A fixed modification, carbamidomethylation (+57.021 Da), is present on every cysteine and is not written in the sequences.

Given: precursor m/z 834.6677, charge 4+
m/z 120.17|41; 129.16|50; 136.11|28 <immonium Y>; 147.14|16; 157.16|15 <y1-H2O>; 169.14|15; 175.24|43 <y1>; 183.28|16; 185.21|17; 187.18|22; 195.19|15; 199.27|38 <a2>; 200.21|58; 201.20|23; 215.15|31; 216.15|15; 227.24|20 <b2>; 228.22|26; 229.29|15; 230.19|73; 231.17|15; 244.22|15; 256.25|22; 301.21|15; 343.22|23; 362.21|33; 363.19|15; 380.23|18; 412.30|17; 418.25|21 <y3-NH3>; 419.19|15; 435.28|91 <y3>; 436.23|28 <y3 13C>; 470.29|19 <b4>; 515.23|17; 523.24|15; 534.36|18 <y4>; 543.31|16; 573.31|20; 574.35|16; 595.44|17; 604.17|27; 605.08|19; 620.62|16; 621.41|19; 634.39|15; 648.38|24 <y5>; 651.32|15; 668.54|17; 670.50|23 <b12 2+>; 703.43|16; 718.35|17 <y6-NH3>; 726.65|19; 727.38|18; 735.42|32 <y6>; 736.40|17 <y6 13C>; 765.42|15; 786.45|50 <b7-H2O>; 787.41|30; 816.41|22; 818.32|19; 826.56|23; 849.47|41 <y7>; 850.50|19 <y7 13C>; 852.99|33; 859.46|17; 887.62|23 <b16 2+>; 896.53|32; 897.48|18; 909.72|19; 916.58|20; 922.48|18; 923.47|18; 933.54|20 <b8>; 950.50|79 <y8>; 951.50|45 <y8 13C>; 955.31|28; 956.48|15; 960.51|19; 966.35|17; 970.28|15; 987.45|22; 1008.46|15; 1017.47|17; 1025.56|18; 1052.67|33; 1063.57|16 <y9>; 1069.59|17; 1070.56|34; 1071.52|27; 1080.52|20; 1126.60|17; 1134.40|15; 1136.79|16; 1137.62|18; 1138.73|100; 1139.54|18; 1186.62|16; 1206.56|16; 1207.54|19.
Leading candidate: ILKDYGNEAVHVLYGTGVDGGNITNSNVPYR (99%)
PTMs: none; Elemental formula: C147H227N41O48; Theoretical neutral mass: 3334.6582 Da; Explained intensity: 30%; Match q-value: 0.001; Protein match: Probable dimethyl sulfoxide reductase chain YnfF (ynfF, P77783); Organism: Escherichia coli; Order taken from the database: K3-D4, Y5-E8, A9-V12, L13-T16, G17-N22, P29-Y30

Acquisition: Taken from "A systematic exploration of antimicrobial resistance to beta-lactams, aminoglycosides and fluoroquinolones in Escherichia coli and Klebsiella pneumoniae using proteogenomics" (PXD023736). The material is from Escherichia coli. The sample: material: cell pellet; medium: Mueller-Hinton II broth; time: overnight culture. For digestion, trypsin was used. Acquired on Orbitrap Fusion Lumos with HCD. Expect fragment mass errors of up to 0.5 m/z.